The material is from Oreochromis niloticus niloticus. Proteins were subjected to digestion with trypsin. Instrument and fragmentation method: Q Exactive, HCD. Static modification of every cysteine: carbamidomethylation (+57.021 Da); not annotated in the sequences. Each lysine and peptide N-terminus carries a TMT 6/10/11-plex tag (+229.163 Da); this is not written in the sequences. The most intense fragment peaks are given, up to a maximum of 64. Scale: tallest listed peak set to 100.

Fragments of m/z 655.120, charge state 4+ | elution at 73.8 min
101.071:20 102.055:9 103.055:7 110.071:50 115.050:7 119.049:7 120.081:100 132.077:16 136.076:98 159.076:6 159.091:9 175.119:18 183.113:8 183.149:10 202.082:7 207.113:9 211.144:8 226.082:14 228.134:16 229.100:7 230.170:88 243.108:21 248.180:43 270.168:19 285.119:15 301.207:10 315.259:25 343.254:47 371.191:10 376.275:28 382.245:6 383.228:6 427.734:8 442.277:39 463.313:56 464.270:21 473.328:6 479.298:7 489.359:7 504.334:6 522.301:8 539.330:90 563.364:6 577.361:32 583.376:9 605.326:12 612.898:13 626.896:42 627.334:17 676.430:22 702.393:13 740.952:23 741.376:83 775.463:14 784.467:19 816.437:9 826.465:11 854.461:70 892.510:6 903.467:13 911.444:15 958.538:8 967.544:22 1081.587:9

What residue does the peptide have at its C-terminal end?
Arginine (R)

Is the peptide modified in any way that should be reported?
No modifications to list.

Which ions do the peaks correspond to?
{"175.119": "y1", "442.277": "y4", "539.330": "y5", "270.168": "y5++", "702.393": "y6", "816.437": "y7", "903.467": "y8", "343.254": "b1", "463.313": "b4++", "577.361": "b6++", "626.896": "b7++", "676.430": "b8++", "740.952": "b9++", "784.467": "b10++", "958.538": "b13++", "522.301": "y5-NH3", "775.463": "b10-H2O++", "892.510": "b12-H2O++", "315.259": "a1", "183.149": "internal PL-CO", "202.082": "internal SN", "211.144": "internal PL", "229.100": "internal PM", "583.376": "internal PQK", "101.071": "imm. Q", "102.055": "imm. E", "120.081": "imm. F", "136.076": "imm. Y", "230.170": "tag ion"}

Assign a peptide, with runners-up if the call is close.
IPQKPMVVESFSNYPPLGR
Estimated confidence: firm, 99%

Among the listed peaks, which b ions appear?
b1, b4, b6, b7, b8, b9, b10 and b13.

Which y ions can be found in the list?
y1, y4, y5, y6, y7 and y8.

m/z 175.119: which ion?
The signal at m/z 175.119 corresponds to y1, namely the last residue (R), charge 1+.

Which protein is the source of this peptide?
Elongation factor 1-alpha (EF-1a, Q8UW60), residues 405 to 423; it is shared, with other genes numbering 1.